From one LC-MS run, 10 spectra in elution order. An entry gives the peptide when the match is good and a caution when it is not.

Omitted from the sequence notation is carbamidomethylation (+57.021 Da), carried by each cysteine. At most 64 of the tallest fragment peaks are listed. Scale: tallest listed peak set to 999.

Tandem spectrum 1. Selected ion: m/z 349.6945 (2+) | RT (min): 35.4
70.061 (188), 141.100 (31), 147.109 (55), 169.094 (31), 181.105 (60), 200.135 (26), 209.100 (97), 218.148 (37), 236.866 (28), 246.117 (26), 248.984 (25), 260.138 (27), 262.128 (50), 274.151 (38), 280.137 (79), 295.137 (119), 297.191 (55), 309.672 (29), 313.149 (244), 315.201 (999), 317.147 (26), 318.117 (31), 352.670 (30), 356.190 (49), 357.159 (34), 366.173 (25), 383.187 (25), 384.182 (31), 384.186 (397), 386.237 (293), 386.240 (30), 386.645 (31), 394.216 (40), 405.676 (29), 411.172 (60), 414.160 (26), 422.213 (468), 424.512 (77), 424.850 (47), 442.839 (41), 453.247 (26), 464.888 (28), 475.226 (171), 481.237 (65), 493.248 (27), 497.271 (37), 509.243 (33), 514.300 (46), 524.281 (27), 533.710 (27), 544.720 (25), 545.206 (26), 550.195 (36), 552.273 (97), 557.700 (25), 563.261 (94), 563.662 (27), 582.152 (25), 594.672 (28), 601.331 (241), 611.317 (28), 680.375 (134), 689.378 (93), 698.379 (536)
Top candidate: PSQAPAK
Match probability: 99%
Chemical formula: C30H51N9O10 | Error: -2.1 ppm | Protein: Large ribosomal subunit protein P1 (rpl12, A0A1N5SIB9) | Precursor neutral mass: 697.374 Da | Peptide ends: one end was not made by the enzyme
Ions assigned:
70.061 188 ?
141.100 31 ?
147.109 55 ?
169.094 31 ?
181.105 60 ?
200.135 26 ?
209.100 97 ?
218.148 37 y2
236.866 28 ?
246.117 26 ?
248.984 25 ?
260.138 27 ?
262.128 50 ?
274.151 38 ?
280.137 79 ?
295.137 119 b3-H2O
297.191 55 y3-H2O
309.672 29 ?
313.149 244 b3
315.201 999 y3
317.147 26 ?
318.117 31 ?
352.670 30 ?
356.190 49 a4
357.159 34 ?
366.173 25 b4-H2O
383.187 25 ?
384.182 31 ?
384.186 397 b4
386.237 293 ?
386.240 30 y4
386.645 31 ?
394.216 40 ?
405.676 29 ?
411.172 60 ?
414.160 26 ?
422.213 468 ?
424.512 77 ?
424.850 47 ?
442.839 41 ?
453.247 26 ?
464.888 28 ?
475.226 171 ?
481.237 65 b5
493.248 27 ?
497.271 37 y5-NH3
509.243 33 ?
514.300 46 y5
524.281 27 a6
533.710 27 ?
544.720 25 ?
545.206 26 ?
550.195 36 ?
552.273 97 b6
557.700 25 ?
563.261 94 ?
563.662 27 ?
582.152 25 ?
594.672 28 ?
601.331 241 y6
611.317 28 ?
680.375 134 ?
689.378 93 ?
698.379 536 prec

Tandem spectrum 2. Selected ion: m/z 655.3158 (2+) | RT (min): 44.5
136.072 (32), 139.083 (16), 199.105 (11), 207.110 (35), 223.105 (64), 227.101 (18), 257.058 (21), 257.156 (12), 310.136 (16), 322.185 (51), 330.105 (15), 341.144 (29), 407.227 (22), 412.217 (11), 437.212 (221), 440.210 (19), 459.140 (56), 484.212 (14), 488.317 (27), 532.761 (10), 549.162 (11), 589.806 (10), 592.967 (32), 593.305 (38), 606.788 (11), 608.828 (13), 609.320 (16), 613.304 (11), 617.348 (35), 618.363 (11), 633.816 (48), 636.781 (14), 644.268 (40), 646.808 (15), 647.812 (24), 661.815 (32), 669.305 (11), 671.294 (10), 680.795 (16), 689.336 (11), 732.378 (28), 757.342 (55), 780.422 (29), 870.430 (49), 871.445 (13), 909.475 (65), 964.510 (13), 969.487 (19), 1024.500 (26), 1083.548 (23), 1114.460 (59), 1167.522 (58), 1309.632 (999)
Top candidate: PENVILCHGDR
Match probability: 80%
Other possibilities: other - 20%
Precursor neutral mass: 1308.617 Da
Ions assigned:
136.072 32 ?
139.083 16 ?
199.105 11 a2
207.110 35 ?
223.105 64 ?
227.101 18 b2
257.058 21 ?
257.156 12 ?
310.136 16 ?
322.185 51 ?
330.105 15 ?
341.144 29 b3
407.227 22 ?
412.217 11 a4
437.212 221 ?
440.210 19 b4
459.140 56 ?
484.212 14 ?
488.317 27 ?
532.761 10 ?
549.162 11 ?
589.806 10 ?
592.967 32 ?
593.305 38 ?
606.788 11 y10^2
608.828 13 ?
609.320 16 ?
613.304 11 ?
617.348 35 ?
618.363 11 ?
633.816 48 ?
636.781 14 ?
644.268 40 y5
646.808 15 prec-NH3^2
647.812 24 ?
661.815 32 ?
669.305 11 ?
671.294 10 ?
680.795 16 ?
689.336 11 ?
732.378 28 ?
757.342 55 y6
780.422 29 ?
870.430 49 y7
871.445 13 ?
909.475 65 ?
964.510 13 ?
969.487 19 y8
1024.500 26 ?
1083.548 23 y9
1114.460 59 ?
1167.522 58 ?
1309.632 999 prec

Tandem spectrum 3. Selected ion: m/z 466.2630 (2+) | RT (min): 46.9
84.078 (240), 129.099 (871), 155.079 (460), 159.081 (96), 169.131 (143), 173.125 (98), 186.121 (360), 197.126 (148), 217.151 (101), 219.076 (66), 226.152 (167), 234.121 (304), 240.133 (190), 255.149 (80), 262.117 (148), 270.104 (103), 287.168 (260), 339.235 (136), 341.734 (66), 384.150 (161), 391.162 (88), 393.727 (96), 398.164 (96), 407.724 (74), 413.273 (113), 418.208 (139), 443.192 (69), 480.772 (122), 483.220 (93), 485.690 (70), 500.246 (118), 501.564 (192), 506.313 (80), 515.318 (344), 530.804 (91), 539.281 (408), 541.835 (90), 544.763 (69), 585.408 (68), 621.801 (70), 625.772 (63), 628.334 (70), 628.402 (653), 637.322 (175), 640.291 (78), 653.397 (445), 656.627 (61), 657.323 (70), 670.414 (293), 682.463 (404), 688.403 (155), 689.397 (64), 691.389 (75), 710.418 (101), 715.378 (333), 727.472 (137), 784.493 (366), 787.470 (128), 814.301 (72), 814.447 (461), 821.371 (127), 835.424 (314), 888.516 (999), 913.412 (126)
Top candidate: NFEKPVVV
Match probability: 95%
Chemical formula: C44H70N10O12 | Error: -6.5 ppm | Protein: Succinate--CoA ligase [ADP-forming] subunit beta (sucC, A0A1N5VES4) | Precursor neutral mass: 930.511 Da | Peptide ends: one end was not made by the enzyme
Ions assigned:
84.078 240 ?
129.099 871 ?
155.079 460 ?
159.081 96 ?
169.131 143 ?
173.125 98 ?
186.121 360 ?
197.126 148 ?
217.151 101 y2
219.076 66 ?
226.152 167 ?
234.121 304 a2
240.133 190 ?
255.149 80 ?
262.117 148 b2
270.104 103 ?
287.168 260 ?
339.235 136 ?
341.734 66 ?
384.150 161 ?
391.162 88 b3
393.727 96 ?
398.164 96 ?
407.724 74 b7^2
413.273 113 y4
418.208 139 ?
443.192 69 ?
480.772 122 ?
483.220 93 ?
485.690 70 ?
500.246 118 ?
501.564 192 ?
506.313 80 ?
515.318 344 ?
530.804 91 ?
539.281 408 ?
541.835 90 ?
544.763 69 ?
585.408 68 ?
621.801 70 ?
625.772 63 ?
628.334 70 ?
628.402 653 ?
637.322 175 ?
640.291 78 ?
653.397 445 y6-NH3
656.627 61 ?
657.323 70 ?
670.414 293 y6
682.463 404 ?
688.403 155 ?
689.397 64 ?
691.389 75 ?
710.418 101 ?
715.378 333 b6
727.472 137 ?
784.493 366 ?
787.470 128 ?
814.301 72 ?
814.447 461 b7
821.371 127 ?
835.424 314 ?
888.516 999 ?
913.412 126 ?

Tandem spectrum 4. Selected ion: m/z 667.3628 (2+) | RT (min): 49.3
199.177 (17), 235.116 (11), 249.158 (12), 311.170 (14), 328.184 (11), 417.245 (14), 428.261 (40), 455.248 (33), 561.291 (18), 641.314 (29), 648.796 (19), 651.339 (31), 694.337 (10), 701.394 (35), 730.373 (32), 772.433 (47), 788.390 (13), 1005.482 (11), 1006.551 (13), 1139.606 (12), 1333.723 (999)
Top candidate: IVDPHAGEIAVGR
Match probability: 90%
Chemical formula: C58H96N18O18 | Error: -3.0 ppm | Protein: Elongation factor 2 (fusA, A0A1N5VJN9) | Precursor neutral mass: 1332.711 Da | Peptide ends: one end was not made by the enzyme
Ions assigned:
199.177 17 ?
235.116 11 ?
249.158 12 ?
311.170 14 ?
328.184 11 b3
417.245 14 ?
428.261 40 ?
455.248 33 y9^2
561.291 18 y11^2
641.314 29 ?
648.796 19 ?
651.339 31 ?
694.337 10 ?
701.394 35 y7
730.373 32 ?
772.433 47 y8
788.390 13 ?
1005.482 11 ?
1006.551 13 y10
1139.606 12 ?
1333.723 999 prec

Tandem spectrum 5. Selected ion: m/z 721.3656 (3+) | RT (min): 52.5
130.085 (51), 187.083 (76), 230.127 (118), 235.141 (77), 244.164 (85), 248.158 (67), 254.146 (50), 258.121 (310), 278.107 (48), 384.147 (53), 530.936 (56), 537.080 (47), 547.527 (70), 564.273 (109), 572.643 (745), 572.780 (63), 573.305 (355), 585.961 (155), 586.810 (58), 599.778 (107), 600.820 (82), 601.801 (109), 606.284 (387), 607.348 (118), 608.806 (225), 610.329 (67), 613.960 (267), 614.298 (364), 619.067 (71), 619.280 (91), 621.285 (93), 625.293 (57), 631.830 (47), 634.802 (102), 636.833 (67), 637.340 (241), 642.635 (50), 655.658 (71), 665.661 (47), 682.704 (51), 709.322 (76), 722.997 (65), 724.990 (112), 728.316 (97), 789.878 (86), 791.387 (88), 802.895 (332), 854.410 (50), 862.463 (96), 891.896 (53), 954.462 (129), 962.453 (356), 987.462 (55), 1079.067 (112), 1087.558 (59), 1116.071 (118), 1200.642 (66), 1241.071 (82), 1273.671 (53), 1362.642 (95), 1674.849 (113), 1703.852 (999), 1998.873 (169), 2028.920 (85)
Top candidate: no reliable match
Precursor neutral mass: 2161.075 Da

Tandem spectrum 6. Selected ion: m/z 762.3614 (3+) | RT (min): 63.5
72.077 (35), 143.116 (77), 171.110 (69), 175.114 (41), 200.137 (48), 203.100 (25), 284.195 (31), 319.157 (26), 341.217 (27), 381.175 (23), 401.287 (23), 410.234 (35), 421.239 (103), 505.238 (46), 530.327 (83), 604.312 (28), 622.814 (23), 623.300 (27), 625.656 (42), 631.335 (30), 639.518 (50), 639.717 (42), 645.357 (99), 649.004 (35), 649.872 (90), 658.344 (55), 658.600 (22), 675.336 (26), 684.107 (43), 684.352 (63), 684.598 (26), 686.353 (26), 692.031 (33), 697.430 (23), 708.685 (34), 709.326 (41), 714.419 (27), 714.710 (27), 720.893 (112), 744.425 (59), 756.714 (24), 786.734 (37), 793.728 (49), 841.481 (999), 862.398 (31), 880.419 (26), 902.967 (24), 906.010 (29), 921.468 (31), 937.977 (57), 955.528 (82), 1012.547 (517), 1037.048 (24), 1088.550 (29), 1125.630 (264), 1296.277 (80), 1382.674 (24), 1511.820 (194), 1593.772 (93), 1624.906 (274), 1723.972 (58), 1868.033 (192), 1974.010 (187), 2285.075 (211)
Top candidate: LAAEMLASTTGEQDQLVWDGK with a sodium ion in place of a proton (+21.982 Da); the site is not settled
Match probability: 40%
Other possibilities: other - 60%
Precursor neutral mass: 2284.062 Da
Ions assigned:
72.077 35 ?
143.116 77 ?
171.110 69 ?
175.114 41 ?
200.137 48 ?
203.100 25 ?
284.195 31 ?
319.157 26 y3
341.217 27 ?
381.175 23 ?
401.287 23 ?
410.234 35 ?
421.239 103 ?
505.238 46 y4
530.327 83 ?
604.312 28 y5
622.814 23 ?
623.300 27 ?
625.656 42 ?
631.335 30 ?
639.518 50 ?
639.717 42 ?
645.357 99 ?
649.004 35 ?
649.872 90 ?
658.344 55 ?
658.600 22 ?
675.336 26 ?
684.107 43 ?
684.352 63 ?
684.598 26 ?
686.353 26 ?
692.031 33 ?
697.430 23 ?
708.685 34 ?
709.326 41 ?
714.419 27 ?
714.710 27 ?
720.893 112 ?
744.425 59 ?
756.714 24 ?
786.734 37 ?
793.728 49 ?
841.481 999 ?
862.398 31 ?
880.419 26 ?
902.967 24 ?
906.010 29 ?
921.468 31 ?
937.977 57 ?
955.528 82 ?
1012.547 517 ?
1037.048 24 ?
1088.550 29 y9
1125.630 264 ?
1296.277 80 ?
1382.674 24 ?
1511.820 194 ?
1593.772 93 ?
1624.906 274 ?
1723.972 58 ?
1868.033 192 ?
1974.010 187 ?
2285.075 211 prec

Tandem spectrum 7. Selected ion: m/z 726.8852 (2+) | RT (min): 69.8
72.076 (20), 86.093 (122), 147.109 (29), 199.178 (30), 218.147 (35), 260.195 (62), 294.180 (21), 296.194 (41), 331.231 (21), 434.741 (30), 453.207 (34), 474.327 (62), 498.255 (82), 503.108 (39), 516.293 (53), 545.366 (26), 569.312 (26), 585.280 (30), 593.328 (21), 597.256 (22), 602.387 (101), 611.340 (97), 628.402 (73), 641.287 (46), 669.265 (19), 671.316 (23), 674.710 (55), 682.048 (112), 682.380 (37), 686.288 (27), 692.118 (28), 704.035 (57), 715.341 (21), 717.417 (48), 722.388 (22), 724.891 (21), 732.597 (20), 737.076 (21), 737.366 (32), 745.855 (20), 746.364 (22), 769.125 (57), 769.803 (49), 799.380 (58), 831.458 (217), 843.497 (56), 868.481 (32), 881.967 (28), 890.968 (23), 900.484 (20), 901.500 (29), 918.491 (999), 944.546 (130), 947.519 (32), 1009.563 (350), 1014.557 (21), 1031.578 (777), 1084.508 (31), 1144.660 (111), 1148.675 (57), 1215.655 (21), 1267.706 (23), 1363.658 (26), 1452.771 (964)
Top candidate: DSIHVVAAVIEDGK
Match probability: 25%
Other possibilities: other - 75%
Precursor neutral mass: 1451.756 Da
Ions assigned:
72.076 20 ?
86.093 122 ?
147.109 29 ?
199.178 30 ?
218.147 35 ?
260.195 62 ?
294.180 21 ?
296.194 41 ?
331.231 21 ?
434.741 30 ?
453.207 34 b4
474.327 62 ?
498.255 82 ?
503.108 39 ?
516.293 53 ?
545.366 26 ?
569.312 26 y11^2
585.280 30 ?
593.328 21 ?
597.256 22 ?
602.387 101 ?
611.340 97 ?
628.402 73 ?
641.287 46 ?
669.265 19 ?
671.316 23 ?
674.710 55 ?
682.048 112 ?
682.380 37 ?
686.288 27 ?
692.118 28 ?
704.035 57 ?
715.341 21 ?
717.417 48 ?
722.388 22 b7
724.891 21 ?
732.597 20 ?
737.076 21 ?
737.366 32 ?
745.855 20 ?
746.364 22 ?
769.125 57 ?
769.803 49 ?
799.380 58 ?
831.458 217 ?
843.497 56 ?
868.481 32 ?
881.967 28 ?
890.968 23 ?
900.484 20 ?
901.500 29 y9
918.491 999 ?
944.546 130 ?
947.519 32 ?
1009.563 350 ?
1014.557 21 ?
1031.578 777 ?
1084.508 31 ?
1144.660 111 ?
1148.675 57 ?
1215.655 21 ?
1267.706 23 ?
1363.658 26 ?
1452.771 964 prec

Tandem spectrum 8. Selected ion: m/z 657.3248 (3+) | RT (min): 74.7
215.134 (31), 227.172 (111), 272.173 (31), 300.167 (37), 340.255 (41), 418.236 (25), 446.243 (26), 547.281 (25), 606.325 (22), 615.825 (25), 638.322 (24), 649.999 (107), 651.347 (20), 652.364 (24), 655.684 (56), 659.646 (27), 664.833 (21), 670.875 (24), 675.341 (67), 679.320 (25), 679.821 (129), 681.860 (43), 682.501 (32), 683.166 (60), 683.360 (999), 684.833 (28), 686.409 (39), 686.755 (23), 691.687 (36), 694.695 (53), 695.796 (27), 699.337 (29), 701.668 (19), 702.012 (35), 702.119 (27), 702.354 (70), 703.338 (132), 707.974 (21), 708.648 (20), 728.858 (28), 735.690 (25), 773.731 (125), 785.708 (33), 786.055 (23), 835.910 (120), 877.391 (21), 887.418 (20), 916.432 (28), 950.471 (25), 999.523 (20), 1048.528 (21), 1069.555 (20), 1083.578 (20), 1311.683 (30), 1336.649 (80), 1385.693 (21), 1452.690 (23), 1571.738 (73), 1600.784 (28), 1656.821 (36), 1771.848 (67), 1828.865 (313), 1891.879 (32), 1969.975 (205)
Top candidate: IWVDMDSLTLVQEAATR with a sodium ion in place of a proton (+21.982 Da) (unlocalised)
Match probability: 40%
Other possibilities: other - 60%
Precursor neutral mass: 1968.953 Da
Ions assigned:
215.134 31 ?
227.172 111 ?
272.173 31 a2
300.167 37 b2
340.255 41 ?
418.236 25 y4
446.243 26 ?
547.281 25 y5
606.325 22 ?
615.825 25 ?
638.322 24 ?
649.999 107 ?
651.347 20 ?
652.364 24 ?
655.684 56 ?
659.646 27 ?
664.833 21 ?
670.875 24 ?
675.341 67 y6
679.320 25 ?
679.821 129 ?
681.860 43 ?
682.501 32 ?
683.166 60 ?
683.360 999 ?
684.833 28 ?
686.409 39 ?
686.755 23 ?
691.687 36 ?
694.695 53 ?
695.796 27 ?
699.337 29 ?
701.668 19 ?
702.012 35 ?
702.119 27 ?
702.354 70 ?
703.338 132 ?
707.974 21 ?
708.648 20 ?
728.858 28 y13^2
735.690 25 ?
773.731 125 ?
785.708 33 ?
786.055 23 ?
835.910 120 y15^2
877.391 21 ?
887.418 20 ?
916.432 28 ?
950.471 25 ?
999.523 20 ?
1048.528 21 ?
1069.555 20 ?
1083.578 20 ?
1311.683 30 ?
1336.649 80 ?
1385.693 21 ?
1452.690 23 ?
1571.738 73 y14
1600.784 28 ?
1656.821 36 ?
1771.848 67 ?
1828.865 313 ?
1891.879 32 ?
1969.975 205 prec

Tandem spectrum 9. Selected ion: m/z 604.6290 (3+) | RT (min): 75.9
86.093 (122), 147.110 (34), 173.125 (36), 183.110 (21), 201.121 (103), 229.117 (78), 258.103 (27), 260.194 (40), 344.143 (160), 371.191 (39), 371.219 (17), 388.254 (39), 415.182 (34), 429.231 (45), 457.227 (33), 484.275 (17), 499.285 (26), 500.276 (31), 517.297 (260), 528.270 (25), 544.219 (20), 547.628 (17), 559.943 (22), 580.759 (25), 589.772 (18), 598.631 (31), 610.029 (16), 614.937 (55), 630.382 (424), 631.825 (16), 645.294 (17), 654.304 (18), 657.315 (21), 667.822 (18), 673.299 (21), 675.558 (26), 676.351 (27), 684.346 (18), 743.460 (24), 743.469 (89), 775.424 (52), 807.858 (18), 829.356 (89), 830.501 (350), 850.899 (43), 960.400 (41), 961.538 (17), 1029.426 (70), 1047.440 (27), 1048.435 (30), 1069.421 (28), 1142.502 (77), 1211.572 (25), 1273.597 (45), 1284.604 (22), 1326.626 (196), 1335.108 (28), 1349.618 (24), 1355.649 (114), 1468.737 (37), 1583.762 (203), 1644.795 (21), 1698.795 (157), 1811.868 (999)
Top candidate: LDDIAEDGMSLIEQIK + a sodium ion in place of a proton (+21.982 Da) (site open)
Match probability: 90%
Precursor neutral mass: 1810.865 Da
Ions assigned:
86.093 122 ?
147.110 34 y1
173.125 36 ?
183.110 21 ?
201.121 103 a2
229.117 78 b2
258.103 27 ?
260.194 40 y2
344.143 160 b3
371.191 39 IEQ internal
371.219 17 ?
388.254 39 y3
415.182 34 DDIA internal
429.231 45 a4
457.227 33 b4
484.275 17 LIEQ internal
499.285 26 y4-H2O
500.276 31 y4-NH3
517.297 260 y4
528.270 25 b5
544.219 20 ?
547.628 17 ?
559.943 22 ?
580.759 25 ?
589.772 18 ?
598.631 31 prec-H2O^3
610.029 16 ?
614.937 55 ?
630.382 424 y5
631.825 16 ?
645.294 17 ?
654.304 18 ?
657.315 21 ?
667.822 18 ?
673.299 21 ?
675.558 26 ?
676.351 27 ?
684.346 18 ?
743.460 24 ?
743.469 89 y6
775.424 52 ?
807.858 18 ?
829.356 89 ?
830.501 350 y7
850.899 43 ?
960.400 41 ?
961.538 17 y8
1029.426 70 ?
1047.440 27 ?
1048.435 30 ?
1069.421 28 b10
1142.502 77 ?
1211.572 25 ?
1273.597 45 ?
1284.604 22 y11
1326.626 196 ?
1335.108 28 ?
1349.618 24 ?
1355.649 114 y12
1468.737 37 y13
1583.762 203 y14
1644.795 21 ?
1698.795 157 y15
1811.868 999 prec

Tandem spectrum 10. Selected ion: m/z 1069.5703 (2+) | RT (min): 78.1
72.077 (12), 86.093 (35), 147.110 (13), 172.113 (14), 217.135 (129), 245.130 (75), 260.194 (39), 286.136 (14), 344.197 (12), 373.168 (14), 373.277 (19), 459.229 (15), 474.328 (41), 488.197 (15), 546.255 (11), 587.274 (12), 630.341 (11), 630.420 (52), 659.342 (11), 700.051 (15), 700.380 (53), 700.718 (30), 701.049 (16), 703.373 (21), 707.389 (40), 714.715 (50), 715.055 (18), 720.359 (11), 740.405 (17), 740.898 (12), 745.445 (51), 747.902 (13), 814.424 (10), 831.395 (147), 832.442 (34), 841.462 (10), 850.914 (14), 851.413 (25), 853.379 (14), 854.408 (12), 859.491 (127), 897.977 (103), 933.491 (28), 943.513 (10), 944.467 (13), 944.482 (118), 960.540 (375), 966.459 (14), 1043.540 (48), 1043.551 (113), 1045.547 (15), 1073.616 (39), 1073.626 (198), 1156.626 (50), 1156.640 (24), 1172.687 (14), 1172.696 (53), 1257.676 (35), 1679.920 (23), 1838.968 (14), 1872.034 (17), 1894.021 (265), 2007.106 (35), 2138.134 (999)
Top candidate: MLVDSLGDIVITNDGVTILK plus a sodium ion in place of a proton (+21.982 Da), site not determined
Match probability: 90%
Precursor neutral mass: 2137.126 Da
Ions assigned:
72.077 12 ?
86.093 35 ?
147.110 13 y1
172.113 14 ?
217.135 129 a2
245.130 75 b2
260.194 39 y2
286.136 14 ?
344.197 12 b3
373.168 14 DSLG internal
373.277 19 y3
459.229 15 b4
474.328 41 y4
488.197 15 ?
546.255 11 b5
587.274 12 ?
630.341 11 ?
630.420 52 y6
659.342 11 b6
700.051 15 ?
700.380 53 ?
700.718 30 ?
701.049 16 ?
703.373 21 y13-NH3^2
707.389 40 ?
714.715 50 ?
715.055 18 ?
720.359 11 ?
740.405 17 y14^2
740.898 12 ?
745.445 51 y7
747.902 13 ?
814.424 10 ?
831.395 147 ?
832.442 34 ?
841.462 10 y8-H2O
850.914 14 ?
851.413 25 ?
853.379 14 b8
854.408 12 ?
859.491 127 y8
897.977 103 y17^2
933.491 28 ?
943.513 10 y9-NH3
944.467 13 ?
944.482 118 ?
960.540 375 y9
966.459 14 b9
1043.540 48 ?
1043.551 113 ?
1045.547 15 ?
1073.616 39 y10
1073.626 198 ?
1156.626 50 ?
1156.640 24 ?
1172.687 14 y11
1172.696 53 ?
1257.676 35 ?
1679.920 23 y16
1838.968 14 ?
1872.034 17 ?
1894.021 265 y18
2007.106 35 y19
2138.134 999 prec

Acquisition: Organism(s): Cuniculiplasma divulgatum. Experimental condition: strain: S5 (JCM 30642T); material: cells; medium: modified DSMZ medium 88. The enzyme used for digestion was trypsin.